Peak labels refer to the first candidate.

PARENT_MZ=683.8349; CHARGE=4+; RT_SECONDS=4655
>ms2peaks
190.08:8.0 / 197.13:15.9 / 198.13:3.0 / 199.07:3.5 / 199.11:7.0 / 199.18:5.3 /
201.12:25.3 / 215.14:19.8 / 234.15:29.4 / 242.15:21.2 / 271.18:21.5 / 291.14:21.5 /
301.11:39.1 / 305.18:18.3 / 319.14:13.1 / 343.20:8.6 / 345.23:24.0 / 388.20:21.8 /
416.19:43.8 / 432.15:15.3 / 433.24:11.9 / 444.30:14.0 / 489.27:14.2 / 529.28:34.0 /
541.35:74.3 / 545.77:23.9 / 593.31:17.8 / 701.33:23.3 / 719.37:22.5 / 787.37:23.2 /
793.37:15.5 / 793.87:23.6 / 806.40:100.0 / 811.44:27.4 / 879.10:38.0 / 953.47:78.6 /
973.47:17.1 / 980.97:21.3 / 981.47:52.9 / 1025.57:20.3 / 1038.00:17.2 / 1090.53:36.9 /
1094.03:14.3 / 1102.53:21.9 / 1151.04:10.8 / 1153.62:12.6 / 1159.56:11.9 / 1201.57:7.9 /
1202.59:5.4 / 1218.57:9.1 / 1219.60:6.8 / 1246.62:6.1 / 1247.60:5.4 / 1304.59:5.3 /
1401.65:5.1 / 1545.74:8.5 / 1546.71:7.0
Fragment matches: 234.15 y(2), 305.18 y(3), 433.24 y(4), 719.37 y(7), 806.40 y(8), 953.47 y(9), 1090.53 y(10), 545.77 y(10)^2+, 1218.57 y(11), 1038.00 y(18)^2+, 1102.53 y(19)^2+, 879.10 y(24)^3+, 416.19 b(5), 529.28 b(6), 787.37 b(8), 1401.65 b(13), 701.33 b(13)^2+, 1201.57 y(11)-NH3, 1094.03 y(19)-NH3^2+, 388.20 a(5), 242.15 int(LQ), 319.14 int(GGGF)
Possible sequences:
  PGGGFIEEEKDELLQHFSATNQASK: firm
Modifications: none
Formula: C119H182N32O42
Precursor error: +0.6 ppm
Matched intensity: 51%
Bond coverage: 14 of 24
Protein's organism: Mus musculus
Termini: one end was not made by the enzyme
Order not shown by the fragments: G2-F5, E9-L13, A19-N21, S24-K25

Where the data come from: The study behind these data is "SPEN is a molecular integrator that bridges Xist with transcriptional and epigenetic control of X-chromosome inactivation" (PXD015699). Source organism: Mus musculus. The sample: material: nuclear extract; extract: GFP-trap immunoprecipitate. Proteins were digested with trypsin. Mass spectrometer: Q Exactive HF-X. Fragmentation method: HCD.